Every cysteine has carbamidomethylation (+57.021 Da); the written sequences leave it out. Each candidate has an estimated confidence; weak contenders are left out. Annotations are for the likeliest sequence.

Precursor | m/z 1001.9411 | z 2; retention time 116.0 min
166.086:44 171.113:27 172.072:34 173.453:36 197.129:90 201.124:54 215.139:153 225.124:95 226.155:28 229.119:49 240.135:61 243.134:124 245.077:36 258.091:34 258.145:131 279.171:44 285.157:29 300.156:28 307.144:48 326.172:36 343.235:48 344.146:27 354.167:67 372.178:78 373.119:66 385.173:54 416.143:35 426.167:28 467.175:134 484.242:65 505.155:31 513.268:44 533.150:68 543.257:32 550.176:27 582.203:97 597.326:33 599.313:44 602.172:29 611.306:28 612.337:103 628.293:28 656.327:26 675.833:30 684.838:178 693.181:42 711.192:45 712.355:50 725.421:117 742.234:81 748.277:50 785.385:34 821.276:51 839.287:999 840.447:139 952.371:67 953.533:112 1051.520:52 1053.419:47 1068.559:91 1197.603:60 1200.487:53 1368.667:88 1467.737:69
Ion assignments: y2 +CK 307.144, y3 +C 467.175, y4 +D 582.203, y5 +C 742.234, y6 +P 839.287, y7 +I 952.371, y8 +T 1053.419, y9 +F 1200.487, b2 +EL 243.134, b3 +E 372.178, b6 +LGN 656.327, b9 +FFT 1051.520, y6-H2O 821.276, b2-H2O 225.124, b3-H2O 354.167, b7-H2O 785.385, a2 215.139, internal LG 171.113, internal GN 172.072, internal PC 258.091, internal LGN 285.157, internal ELG 300.156, internal PCD 373.119, internal PCDC 533.150, internal PCDCC 693.181
Putative peptide: ELELGNFFTIPCDCCK
Certainty: almost certain
PTMs: only the fixed ones
Calculated mass: 2001.8635 Da
Share of listed intensity explained: 52%
Order not shown by the fragments: E1-L2, L4-N6, C15-K16

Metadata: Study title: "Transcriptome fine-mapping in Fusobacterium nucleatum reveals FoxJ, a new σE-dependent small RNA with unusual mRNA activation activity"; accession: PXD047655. The sample comes from Fusobacterium nucleatum subsp. nucleatum ATCC 23726. Enzyme used for proteolysis: trypsin. How were the spectra acquired? On Orbitrap Fusion, using HCD.